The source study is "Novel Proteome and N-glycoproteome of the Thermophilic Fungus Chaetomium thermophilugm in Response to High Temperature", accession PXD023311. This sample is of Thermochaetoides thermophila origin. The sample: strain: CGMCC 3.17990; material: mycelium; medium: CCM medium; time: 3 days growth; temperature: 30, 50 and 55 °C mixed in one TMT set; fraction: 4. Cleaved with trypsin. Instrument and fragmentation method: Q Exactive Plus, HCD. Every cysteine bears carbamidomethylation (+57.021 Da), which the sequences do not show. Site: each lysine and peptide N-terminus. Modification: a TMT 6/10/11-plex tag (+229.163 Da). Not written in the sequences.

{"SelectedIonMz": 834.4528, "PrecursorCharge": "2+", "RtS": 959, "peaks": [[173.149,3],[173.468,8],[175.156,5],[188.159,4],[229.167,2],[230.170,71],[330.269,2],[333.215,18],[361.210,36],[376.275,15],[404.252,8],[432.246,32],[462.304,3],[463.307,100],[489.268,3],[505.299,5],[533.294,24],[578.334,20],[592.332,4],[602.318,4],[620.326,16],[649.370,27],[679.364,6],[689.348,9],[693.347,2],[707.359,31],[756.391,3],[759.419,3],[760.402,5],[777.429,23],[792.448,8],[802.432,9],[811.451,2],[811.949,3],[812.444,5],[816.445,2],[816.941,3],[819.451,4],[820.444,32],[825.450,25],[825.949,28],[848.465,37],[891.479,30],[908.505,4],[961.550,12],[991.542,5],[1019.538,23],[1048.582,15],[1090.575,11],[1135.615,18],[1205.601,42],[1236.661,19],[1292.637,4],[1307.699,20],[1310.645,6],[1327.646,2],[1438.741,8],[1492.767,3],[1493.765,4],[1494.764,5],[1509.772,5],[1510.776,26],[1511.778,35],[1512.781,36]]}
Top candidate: MATSSLAQADSK (0.99)
Formula: C64[13C]8H124N16[15N]2O24S
Theoretical neutral mass: 1666.8966 Da
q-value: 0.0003
Organism: Chaetomium thermophilum
Residues the ladder does not order: none
Annotated peaks: 463.307 y2, 230.170 cleaved tag, 1205.601 b10, 848.465 y6, 361.210 b1, 432.246 b2, 820.444 b6, 707.359 b5, 891.479 b7, 825.949 precursor-NH3++, 649.370 y4, 825.450 precursor-H2O++, 533.294 b3, 777.429 y5, 1019.538 b8, 578.334 y3, 1307.699 y11, 1236.661 y10, 333.215 a1, 1135.615 y9, 620.326 b4, 1048.582 y8, 376.275 y1, 961.550 y7, 1090.575 b9, 802.432 b6-H2O, 689.348 b5-H2O, 792.448 a6, 404.252 a2, 679.364 a5, 760.402 y5-NH3, 991.542 a8, 505.299 a3, 592.332 a4, 1292.637 b11, 602.318 b4-H2O, 759.419 y5-H2O